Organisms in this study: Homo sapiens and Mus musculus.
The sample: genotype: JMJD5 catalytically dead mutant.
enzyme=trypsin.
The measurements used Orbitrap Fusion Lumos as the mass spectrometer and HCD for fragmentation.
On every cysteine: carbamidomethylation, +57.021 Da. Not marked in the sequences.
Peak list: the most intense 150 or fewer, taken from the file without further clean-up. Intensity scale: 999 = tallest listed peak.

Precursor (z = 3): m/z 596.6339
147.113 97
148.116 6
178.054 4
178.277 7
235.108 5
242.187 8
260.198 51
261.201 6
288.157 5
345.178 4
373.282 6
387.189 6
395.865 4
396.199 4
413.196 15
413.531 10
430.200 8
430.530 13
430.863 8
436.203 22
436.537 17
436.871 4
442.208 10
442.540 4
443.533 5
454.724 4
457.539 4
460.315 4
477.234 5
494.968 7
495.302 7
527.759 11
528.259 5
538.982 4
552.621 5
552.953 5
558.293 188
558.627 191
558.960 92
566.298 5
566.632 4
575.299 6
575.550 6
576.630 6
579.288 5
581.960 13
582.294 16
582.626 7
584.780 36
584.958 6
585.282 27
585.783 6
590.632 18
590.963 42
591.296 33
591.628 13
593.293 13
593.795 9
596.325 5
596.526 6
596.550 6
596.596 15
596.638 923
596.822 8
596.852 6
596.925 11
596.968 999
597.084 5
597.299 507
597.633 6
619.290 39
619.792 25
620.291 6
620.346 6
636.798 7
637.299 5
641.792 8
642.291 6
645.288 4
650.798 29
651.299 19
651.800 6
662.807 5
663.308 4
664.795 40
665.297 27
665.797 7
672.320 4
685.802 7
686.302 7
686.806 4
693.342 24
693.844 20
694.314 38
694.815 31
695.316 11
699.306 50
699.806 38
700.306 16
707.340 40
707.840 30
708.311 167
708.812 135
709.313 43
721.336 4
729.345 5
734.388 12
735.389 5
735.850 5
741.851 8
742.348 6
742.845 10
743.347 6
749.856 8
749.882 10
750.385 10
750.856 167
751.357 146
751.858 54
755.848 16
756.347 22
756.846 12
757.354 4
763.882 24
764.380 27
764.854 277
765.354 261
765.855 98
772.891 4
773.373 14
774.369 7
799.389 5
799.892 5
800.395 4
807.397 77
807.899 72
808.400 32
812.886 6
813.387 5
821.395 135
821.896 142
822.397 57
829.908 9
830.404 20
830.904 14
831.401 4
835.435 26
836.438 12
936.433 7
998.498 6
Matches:
1. DFRRNTYTNCSLIK - secure
PTMs: only the fixed ones | Molecular formula: C76H122N24O24S | Calculated mass: 1786.8785 Da | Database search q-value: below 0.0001 | Order taken from the database: F2-R4
Ion assignments: 147.113 (y(1)), 260.198 (y(2)), 373.282 (y(3)), 460.315 (y(4)), 620.346 (y(5)), 734.388 (y(6)), 835.435 (y(7)), 998.498 (y(8)), 558.293 (y(13)^3), 288.157 (b(4)^2), 345.178 (b(5)^2), 477.234 (b(7)^2), 527.759 (b(8)^2), 584.780 (b(9)^2), 664.795 (b(10)^2), 708.311 (b(11)^2), 764.854 (b(12)^2), 821.395 (b(13)^2), 242.187 (y(2)-H2O), 672.320 (b(5)-NH3), 773.373 (b(6)-NH3), 387.189 (b(6)-NH3^2), 936.433 (b(7)-NH3), 699.306 (b(11)-H2O^2), 755.848 (b(12)-H2O^2), 756.347 (b(12)-NH3^2), 812.886 (b(13)-NH3^2), 235.108 (a(2)), 590.632 (precursor-H2O^3), 590.963 (precursor-NH3^3), 596.638 (precursor^3), 148.116 (y(1) M+1), 261.201 (y(2) M+1), 528.259 (b(8)^2 M+1), 558.627 (y(13)^3 M+1), 558.960 (y(13)^3 M+2), 585.282 (b(9)^2 M+1), 585.783 (b(9)^2 M+2), 591.296 (precursor-NH3^3 M+1), 591.628 (precursor-NH3^3 M+2), 665.297 (b(10)^2 M+1), 665.797 (b(10)^2 M+2), 699.806 (b(11)-H2O^2 M+1), 700.306 (b(11)-H2O^2 M+2), 708.812 (b(11)^2 M+1), 709.313 (b(11)^2 M+2), 735.389 (y(6) M+1), 756.846 (b(12)-NH3^2 M+1), 757.354 (b(12)-NH3^2 M+2), 765.354 (b(12)^2 M+1), 765.855 (b(12)^2 M+2), 813.387 (b(13)-NH3^2 M+1), 821.896 (b(13)^2 M+1), 822.397 (b(13)^2 M+2), 836.438 (y(7) M+1)